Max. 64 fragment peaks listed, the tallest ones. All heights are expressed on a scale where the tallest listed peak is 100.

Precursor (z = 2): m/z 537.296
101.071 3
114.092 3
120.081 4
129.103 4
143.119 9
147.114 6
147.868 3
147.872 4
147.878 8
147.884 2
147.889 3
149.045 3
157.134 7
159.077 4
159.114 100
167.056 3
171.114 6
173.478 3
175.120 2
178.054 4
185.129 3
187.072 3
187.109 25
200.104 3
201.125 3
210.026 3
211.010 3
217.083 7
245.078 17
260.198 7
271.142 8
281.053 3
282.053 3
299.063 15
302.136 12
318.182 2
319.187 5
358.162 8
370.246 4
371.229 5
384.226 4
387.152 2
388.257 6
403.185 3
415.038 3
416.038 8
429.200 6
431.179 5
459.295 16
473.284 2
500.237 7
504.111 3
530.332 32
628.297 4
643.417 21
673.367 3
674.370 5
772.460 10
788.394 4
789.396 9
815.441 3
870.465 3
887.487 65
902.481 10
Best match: SVDEIAAQLK (prob. 99%)
Bond coverage: 8 of 9; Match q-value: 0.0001; Neutral mass: 1072.577 Da; Order not fixed by the main ion series: S1-V2
Ions assigned:
y1: 147.114
y2: 260.198
y3: 388.257
y4: 459.295
y5: 530.332
y6: 643.417
y7: 772.460
y8: 887.487
b2: 187.109
b3: 302.136
b4: 431.179
y1-H2O: 129.103
y3-H2O: 370.246
y3-NH3: 371.229
y8-NH3: 870.465
a2: 159.114
a4: 403.185
internal IA-CO: 157.134
internal IA: 185.129
internal AQ: 200.104
internal DE-CO: 217.083
internal DE: 245.078
internal AAQ: 271.142
internal DEI: 358.162
internal IAAQ: 384.226
internal DEIA: 429.200
imm. Q: 101.071

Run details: Sample source (organism): Nitratidesulfovibrio vulgaris str. Hildenborough. Sample details: strain: Hildenborough DSM 644; material: whole cell pellet; treatment: no sulfamethoxazole; dose: 0 µM; medium: hydrogen, acetate, sulfate; time: day 31, late stationary phase; extract: tryptic digest of crude extract. For digestion, trypsin was used. Instrument: Orbitrap Fusion, HCD.